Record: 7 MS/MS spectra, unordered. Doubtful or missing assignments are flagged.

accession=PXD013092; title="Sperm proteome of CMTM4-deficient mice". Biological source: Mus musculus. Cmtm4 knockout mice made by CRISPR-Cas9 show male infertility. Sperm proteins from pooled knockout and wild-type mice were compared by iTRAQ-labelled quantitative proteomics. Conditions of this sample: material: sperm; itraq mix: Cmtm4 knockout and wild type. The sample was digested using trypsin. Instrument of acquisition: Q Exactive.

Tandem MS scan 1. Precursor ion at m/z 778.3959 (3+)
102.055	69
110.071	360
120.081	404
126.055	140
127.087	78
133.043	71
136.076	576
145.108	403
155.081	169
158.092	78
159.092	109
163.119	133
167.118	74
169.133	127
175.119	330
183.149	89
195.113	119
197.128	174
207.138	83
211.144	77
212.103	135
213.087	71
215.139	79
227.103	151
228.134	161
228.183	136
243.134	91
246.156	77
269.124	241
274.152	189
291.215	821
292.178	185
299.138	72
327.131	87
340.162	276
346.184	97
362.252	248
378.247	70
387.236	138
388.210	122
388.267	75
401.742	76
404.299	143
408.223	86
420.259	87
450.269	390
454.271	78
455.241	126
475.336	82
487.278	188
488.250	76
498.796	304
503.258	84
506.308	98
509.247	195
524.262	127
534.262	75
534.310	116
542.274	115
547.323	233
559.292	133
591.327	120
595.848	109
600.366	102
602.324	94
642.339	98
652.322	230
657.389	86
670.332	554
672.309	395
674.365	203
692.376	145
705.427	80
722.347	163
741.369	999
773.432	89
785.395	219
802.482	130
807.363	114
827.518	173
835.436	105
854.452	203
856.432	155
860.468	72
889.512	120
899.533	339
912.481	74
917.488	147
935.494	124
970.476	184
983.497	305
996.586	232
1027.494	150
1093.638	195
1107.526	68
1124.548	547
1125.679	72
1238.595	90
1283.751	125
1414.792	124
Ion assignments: none
Rank 1: no confident match
Precursor neutral mass: 2332.166 Da

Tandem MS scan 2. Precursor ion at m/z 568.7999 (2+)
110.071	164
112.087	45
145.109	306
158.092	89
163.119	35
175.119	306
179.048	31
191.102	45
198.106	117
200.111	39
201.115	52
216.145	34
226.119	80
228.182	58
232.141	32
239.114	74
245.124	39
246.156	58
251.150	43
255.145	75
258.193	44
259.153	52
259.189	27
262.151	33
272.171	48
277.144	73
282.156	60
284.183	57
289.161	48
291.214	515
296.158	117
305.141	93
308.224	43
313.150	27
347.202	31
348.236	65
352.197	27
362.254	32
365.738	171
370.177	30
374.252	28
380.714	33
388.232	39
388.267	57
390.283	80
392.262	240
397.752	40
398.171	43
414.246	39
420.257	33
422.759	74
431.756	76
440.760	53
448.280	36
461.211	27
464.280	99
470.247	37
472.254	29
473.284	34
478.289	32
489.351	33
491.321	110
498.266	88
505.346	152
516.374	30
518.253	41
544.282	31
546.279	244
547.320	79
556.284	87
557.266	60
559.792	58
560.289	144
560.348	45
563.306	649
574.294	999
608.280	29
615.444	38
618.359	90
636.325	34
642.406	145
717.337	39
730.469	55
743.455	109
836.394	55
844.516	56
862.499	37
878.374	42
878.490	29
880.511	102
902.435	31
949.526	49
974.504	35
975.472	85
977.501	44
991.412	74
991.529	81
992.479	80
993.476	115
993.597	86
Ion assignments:
175.119 y1
262.151 y2
574.294 y5
836.394 y7
448.280 b2
563.306 b3
158.092 y1-NH3
245.124 y2-NH3
556.284 y5-H2O
557.266 y5-NH3
546.279 b3-NH3
559.792 precursor-H2O²⁺
560.289 precursor-NH3²⁺
313.150 internal PQS
112.087 Imm-R-NH3
145.109 cleaved tag
Rank 1: [iTRAQ4plex]-RFDPQSSR (0.65)
Precursor neutral mass: 1135.585 Da

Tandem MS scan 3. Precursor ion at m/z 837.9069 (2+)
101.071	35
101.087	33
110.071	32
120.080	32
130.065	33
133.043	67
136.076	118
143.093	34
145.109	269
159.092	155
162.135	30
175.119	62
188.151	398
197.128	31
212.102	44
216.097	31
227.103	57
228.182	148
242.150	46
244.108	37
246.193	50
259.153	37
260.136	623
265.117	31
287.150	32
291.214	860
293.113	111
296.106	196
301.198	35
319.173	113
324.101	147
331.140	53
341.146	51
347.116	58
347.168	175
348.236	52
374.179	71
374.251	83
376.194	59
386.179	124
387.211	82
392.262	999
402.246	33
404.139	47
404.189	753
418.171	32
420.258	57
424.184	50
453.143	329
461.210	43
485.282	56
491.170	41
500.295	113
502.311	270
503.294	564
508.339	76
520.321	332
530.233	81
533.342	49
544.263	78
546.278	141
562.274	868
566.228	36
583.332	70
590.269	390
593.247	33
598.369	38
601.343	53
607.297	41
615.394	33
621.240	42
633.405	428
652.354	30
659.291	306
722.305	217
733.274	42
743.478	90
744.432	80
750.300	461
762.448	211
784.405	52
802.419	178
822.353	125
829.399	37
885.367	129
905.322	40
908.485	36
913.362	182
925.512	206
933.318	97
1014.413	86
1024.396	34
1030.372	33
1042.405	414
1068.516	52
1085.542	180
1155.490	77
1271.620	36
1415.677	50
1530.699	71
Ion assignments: none
Rank 1: not identified
Precursor neutral mass: 1673.799 Da

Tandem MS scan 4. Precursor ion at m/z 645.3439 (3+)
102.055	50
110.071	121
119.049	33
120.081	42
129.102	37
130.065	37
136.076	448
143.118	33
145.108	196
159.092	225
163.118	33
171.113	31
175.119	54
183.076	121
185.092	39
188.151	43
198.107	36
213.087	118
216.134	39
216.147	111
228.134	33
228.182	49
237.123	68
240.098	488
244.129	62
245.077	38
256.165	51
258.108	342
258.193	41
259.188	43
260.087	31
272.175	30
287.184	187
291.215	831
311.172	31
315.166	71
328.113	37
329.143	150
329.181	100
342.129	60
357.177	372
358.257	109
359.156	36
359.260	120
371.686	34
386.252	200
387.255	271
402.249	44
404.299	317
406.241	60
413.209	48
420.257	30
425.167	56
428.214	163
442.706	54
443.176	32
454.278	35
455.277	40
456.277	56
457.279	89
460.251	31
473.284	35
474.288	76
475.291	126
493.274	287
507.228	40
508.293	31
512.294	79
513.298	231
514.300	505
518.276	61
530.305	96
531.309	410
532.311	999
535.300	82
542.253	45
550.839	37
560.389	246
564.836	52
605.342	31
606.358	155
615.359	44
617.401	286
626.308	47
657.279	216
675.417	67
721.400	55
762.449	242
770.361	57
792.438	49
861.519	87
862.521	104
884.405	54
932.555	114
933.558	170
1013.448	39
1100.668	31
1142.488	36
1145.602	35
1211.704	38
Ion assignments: none
Rank 1: not identified
Precursor neutral mass: 1933.010 Da

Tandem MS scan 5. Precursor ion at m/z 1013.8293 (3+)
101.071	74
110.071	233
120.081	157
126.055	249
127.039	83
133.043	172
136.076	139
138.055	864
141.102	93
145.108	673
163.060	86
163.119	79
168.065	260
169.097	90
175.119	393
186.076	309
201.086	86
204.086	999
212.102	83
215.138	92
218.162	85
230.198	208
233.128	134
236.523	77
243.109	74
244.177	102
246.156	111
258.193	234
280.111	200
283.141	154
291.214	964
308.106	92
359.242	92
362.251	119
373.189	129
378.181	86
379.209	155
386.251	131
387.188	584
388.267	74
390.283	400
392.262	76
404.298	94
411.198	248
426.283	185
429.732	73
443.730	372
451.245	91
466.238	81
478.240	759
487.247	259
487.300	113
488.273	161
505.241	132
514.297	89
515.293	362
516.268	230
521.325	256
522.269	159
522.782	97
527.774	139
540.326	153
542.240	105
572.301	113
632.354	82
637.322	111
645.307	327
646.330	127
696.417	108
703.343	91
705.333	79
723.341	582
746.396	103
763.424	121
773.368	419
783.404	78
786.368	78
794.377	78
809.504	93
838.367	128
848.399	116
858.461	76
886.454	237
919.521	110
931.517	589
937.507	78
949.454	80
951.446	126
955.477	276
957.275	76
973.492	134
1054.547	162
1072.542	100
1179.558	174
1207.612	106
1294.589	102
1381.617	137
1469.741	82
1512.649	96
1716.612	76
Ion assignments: none
Rank 1: not identified
Precursor neutral mass: 3038.466 Da

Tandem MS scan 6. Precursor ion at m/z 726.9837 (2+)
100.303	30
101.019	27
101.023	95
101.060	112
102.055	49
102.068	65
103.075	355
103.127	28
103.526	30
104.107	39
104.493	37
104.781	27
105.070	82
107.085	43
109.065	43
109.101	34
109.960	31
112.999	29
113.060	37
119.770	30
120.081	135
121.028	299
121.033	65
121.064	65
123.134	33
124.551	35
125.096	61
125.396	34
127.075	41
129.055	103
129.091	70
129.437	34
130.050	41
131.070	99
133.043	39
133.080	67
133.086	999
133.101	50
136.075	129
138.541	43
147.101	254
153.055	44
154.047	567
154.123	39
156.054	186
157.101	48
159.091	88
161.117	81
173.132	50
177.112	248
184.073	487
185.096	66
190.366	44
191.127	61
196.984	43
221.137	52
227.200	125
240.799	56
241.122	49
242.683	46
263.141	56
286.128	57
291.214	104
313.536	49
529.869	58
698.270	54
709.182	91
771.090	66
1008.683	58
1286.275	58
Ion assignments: none
Rank 1: not identified
Precursor neutral mass: 1451.953 Da

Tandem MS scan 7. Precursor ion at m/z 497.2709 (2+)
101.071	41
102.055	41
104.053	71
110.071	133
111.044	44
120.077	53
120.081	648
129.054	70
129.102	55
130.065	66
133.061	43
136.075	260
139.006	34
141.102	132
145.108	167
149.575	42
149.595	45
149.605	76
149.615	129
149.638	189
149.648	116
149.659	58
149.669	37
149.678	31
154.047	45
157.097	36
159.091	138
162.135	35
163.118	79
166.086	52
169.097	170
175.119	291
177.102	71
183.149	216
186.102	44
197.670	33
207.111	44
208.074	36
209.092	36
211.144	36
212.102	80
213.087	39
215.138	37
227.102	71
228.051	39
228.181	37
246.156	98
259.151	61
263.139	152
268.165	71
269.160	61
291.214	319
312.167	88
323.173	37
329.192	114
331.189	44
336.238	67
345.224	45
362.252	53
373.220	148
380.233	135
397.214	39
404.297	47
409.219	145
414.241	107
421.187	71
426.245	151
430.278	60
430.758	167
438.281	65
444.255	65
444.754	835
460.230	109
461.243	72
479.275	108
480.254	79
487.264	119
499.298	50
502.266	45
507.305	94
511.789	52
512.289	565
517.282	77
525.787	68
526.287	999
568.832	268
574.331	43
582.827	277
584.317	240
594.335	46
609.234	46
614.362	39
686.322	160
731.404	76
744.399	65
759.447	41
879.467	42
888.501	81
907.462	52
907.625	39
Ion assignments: none
Rank 1: unidentified
Precursor neutral mass: 992.527 Da